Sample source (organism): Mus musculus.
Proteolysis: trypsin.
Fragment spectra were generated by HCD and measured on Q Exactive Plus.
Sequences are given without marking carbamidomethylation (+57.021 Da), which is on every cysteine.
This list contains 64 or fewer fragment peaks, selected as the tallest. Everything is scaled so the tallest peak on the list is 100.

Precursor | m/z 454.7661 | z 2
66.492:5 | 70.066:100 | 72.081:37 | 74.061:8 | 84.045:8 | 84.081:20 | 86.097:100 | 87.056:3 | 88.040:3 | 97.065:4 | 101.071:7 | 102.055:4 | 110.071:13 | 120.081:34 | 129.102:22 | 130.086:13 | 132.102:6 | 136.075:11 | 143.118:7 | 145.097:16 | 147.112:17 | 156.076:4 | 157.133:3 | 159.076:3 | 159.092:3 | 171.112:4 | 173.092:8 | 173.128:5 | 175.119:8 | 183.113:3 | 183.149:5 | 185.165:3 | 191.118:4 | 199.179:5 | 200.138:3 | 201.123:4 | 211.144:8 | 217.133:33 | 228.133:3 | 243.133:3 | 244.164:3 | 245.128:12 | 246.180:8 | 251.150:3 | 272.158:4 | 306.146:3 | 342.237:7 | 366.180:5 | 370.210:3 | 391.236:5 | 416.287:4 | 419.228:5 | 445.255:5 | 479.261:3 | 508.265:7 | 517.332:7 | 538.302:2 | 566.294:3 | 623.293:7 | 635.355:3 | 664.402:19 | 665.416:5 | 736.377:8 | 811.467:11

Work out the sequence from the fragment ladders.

Precursor neutral mass is 907.518 Da (m/z 454.7661, charge state 2+).

From the C-terminus, the y series, with water plus one proton (19.018) as its origin:
y1 147.112: +128.094 = K
y2 246.180: +99.068 = V
y4 416.287: +170.107 = a gap that may be A + V, or G + L/I (this step gives no order)
y5 517.332: +101.045 = T
y6 664.402: +147.070 = F
y7 811.467: +147.065 = F
From the last y ion to the intact peptide (MH+): 97.06 = P

Result: PFFT{170.107}VK, incomplete where a mass is shown.

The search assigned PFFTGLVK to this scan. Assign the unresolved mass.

- GL: calculated 170.106, observed 170.107
Whole peptide: calculated 907.517 Da, measured 907.518.

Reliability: high, 99%
Peak labels:
  147.112 y1+
  246.180 y2+
  416.287 y4+
  517.332 y5+
  664.402 y6+
  811.467 y7+
  245.128 b2+
  129.102 y1-H2O+
  130.086 y1-NH3+
  342.237 y3-NH3+
  217.133 a2+
  143.118 GL-CO internal
  159.076 TG internal
  171.112 GL internal
  272.158 TGL internal
  306.146 FTG internal
  419.228 FTGL internal
  70.066 P immonium
  72.081 V immonium
  74.061 T immonium
  84.081 K-NH3 immonium
  86.097 L/I immonium
  120.081 F immonium